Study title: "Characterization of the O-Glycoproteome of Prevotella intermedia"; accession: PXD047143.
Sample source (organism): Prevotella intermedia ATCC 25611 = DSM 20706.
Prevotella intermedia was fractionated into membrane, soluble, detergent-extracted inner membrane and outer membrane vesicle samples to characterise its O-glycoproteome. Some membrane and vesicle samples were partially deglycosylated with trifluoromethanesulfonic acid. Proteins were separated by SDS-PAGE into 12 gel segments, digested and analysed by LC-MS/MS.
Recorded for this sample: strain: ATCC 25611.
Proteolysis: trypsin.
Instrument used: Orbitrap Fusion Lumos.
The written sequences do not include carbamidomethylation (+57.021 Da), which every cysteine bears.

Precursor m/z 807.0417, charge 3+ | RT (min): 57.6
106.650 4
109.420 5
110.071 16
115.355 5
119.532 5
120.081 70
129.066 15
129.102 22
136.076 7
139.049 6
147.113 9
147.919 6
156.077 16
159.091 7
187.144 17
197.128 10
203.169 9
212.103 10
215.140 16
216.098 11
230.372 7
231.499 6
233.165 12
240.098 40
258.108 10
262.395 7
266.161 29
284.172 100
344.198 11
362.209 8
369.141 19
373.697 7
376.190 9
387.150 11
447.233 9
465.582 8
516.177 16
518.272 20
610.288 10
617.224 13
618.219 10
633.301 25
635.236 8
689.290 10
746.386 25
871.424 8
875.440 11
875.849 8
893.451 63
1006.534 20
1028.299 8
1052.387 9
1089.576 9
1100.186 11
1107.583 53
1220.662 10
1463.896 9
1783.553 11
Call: unknown
Observed mass: 2418.103 Da